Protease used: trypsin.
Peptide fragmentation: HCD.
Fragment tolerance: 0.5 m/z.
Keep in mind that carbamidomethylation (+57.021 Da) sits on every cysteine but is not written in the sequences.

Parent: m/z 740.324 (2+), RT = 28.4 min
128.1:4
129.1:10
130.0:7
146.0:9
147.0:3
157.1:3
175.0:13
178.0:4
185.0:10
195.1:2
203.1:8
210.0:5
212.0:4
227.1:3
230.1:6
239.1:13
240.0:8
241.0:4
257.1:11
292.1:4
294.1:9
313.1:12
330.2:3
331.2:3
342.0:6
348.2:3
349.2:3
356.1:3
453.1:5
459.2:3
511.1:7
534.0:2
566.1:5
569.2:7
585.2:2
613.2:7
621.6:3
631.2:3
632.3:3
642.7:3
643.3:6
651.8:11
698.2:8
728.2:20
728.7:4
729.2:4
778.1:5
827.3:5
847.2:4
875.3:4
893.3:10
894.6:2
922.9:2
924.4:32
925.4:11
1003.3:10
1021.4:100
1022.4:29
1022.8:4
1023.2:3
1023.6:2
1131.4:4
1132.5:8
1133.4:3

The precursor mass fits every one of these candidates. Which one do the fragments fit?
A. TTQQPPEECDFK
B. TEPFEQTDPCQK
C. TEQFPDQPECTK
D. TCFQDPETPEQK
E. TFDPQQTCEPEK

TTQQPPEECDFK (A).

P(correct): 99%
Marked peaks: 129.1 [y1-H2O+], 175.0 [a2+], 185.0 [b2-H2O+], 203.1 [b2+], 294.1 [y2+], 313.1 [b3-H2O+], 459.2 [b4+], 569.2 [y4+], 698.2 [y5+], 827.3 [y6+], 893.3 [b8-H2O+], 924.4 [y7+], 925.4 [y7+ 13C], 1003.3 [y8-H2O+], 1021.4 [y8+], 1022.4 [y8+ 13C], 1131.4 [y9-H2O+], 1132.5 [y9-NH3+], 1133.4 [y9-NH3+ 13C]